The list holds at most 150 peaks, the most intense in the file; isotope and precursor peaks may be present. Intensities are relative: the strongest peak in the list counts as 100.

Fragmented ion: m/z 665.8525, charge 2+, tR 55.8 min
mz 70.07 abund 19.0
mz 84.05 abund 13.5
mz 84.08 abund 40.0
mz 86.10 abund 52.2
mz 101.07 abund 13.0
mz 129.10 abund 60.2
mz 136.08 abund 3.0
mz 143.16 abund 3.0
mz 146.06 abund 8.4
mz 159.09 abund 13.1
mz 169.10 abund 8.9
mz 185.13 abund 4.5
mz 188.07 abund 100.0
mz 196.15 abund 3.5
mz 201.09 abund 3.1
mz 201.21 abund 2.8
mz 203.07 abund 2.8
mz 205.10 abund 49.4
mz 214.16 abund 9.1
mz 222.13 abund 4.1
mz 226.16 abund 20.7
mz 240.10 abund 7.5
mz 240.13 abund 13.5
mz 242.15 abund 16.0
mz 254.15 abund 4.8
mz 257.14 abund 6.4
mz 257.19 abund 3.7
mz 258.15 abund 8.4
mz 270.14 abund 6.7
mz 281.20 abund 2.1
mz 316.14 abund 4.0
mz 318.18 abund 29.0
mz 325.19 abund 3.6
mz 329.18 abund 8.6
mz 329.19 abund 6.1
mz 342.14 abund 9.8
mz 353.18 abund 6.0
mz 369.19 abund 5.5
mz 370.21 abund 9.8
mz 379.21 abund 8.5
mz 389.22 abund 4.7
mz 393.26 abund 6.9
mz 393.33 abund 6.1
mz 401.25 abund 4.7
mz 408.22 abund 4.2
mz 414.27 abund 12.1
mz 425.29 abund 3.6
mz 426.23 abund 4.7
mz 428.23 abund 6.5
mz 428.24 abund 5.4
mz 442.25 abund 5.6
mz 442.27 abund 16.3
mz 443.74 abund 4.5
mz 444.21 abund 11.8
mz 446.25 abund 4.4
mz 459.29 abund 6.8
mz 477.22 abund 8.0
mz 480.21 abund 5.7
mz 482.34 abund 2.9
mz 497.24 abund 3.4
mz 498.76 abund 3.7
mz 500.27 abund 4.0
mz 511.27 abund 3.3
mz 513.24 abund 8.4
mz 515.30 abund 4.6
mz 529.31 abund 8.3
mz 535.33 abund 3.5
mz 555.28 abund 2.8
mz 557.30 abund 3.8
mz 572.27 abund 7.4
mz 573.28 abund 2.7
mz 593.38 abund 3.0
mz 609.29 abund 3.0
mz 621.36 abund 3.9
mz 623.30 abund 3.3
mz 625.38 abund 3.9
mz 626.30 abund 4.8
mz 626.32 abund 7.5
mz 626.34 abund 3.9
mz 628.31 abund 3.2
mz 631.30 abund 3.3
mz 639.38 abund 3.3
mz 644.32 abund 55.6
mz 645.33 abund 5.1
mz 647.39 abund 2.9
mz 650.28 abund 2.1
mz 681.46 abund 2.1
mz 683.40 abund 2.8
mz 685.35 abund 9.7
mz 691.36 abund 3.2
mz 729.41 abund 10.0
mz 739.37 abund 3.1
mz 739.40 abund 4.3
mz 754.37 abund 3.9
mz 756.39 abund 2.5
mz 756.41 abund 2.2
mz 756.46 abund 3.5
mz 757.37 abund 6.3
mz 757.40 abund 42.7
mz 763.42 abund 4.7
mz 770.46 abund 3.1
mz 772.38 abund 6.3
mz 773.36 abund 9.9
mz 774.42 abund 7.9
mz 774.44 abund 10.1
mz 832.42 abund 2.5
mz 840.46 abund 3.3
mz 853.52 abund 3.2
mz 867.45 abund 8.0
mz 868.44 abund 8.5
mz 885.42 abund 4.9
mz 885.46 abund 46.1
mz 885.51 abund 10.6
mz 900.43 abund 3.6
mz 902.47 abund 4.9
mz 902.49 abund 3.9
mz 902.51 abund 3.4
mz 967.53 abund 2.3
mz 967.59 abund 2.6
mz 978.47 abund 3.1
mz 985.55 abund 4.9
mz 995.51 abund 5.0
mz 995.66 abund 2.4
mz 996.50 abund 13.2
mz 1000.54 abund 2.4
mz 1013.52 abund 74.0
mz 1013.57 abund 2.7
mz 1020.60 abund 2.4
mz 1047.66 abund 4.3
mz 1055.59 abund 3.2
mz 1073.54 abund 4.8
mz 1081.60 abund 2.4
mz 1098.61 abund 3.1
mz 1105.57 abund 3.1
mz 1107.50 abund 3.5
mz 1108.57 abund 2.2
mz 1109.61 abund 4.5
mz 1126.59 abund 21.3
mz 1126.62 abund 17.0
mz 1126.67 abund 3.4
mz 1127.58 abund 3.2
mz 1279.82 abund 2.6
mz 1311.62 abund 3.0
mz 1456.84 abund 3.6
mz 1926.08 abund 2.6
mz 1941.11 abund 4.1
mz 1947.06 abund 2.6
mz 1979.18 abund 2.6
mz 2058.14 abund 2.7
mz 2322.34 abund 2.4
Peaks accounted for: 86.10 is L/I immonium | 159.09 is W immonium | 203.07 is internal-SD | 205.10 is y1 | 214.16 is internal-LQ-CO | 240.13 is b2-H2O | 242.15 is internal-LQ | 258.15 is b2 | 318.18 is y2 | 329.18 is b3 | 370.21 is b7-H2O++ | 379.21 is b7++ | 414.27 is a4 | 442.27 is b4 | 446.25 is y3 | 498.76 is b9-NH3++ | 529.31 is b5 | 626.32 is b6-H2O | 644.32 is b6 | 645.33 is b6 isotope | 739.40 is b7-H2O | 757.40 is b7 | 867.45 is b8-H2O | 868.44 is b8-NH3 | 885.46 is b8 | 995.51 is b9-H2O | 996.50 is b9-NH3 | 1013.52 is b9 | 1109.61 is b10-NH3 | 1126.62 is b10
Sequences that fit:
  KEAISDLQQLW, probability 0.99
Calculated monoisotopic mass: 1329.6929 Da
Share of listed intensity explained: 41%
Organism: Homo sapiens

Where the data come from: Sample organism: Homo sapiens. Experimental condition: strain: LCL 721.220; material: B-lymphoblast cell line; genotype: HLA-B*44:02 with tapasin; extract: MHC class I immunoaffinity purified peptides, acid eluted; fraction: 8. The samples were not digested with a protease. Measured on TripleTOF 5600.